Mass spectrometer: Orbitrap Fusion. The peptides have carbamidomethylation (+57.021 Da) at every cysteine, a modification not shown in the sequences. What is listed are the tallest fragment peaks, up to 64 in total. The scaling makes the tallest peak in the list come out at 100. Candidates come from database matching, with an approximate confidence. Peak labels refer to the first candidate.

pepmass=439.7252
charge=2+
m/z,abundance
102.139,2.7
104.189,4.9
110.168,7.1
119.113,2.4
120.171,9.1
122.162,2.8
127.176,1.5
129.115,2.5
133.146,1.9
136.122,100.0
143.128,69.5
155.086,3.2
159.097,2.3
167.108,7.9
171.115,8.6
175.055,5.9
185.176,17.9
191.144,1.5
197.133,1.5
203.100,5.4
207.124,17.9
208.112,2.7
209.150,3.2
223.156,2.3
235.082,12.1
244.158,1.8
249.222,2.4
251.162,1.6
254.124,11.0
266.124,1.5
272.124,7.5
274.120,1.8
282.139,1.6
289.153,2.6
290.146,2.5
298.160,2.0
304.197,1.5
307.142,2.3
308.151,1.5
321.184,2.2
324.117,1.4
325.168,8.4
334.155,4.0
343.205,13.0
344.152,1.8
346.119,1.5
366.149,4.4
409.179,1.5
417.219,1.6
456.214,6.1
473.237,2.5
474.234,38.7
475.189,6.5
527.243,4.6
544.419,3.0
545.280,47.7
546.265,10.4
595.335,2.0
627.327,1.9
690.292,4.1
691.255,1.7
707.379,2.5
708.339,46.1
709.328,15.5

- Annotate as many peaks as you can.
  {"343.205": "y3", "474.234": "y4", "545.280": "y5", "708.339": "y6", "171.115": "b2", "456.214": "y4-H2O", "527.243": "y5-H2O", "274.120": "AMA internal", "366.149": "YAM internal"}

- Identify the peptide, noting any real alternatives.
  GIYAMASR[Label:13C(6)15N(4)]
Confidence in the match: 0.99

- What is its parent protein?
  Kinesin-like protein KIF2C (KIF2C, Q99661), residues 372 to 379.

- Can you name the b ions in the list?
  b2.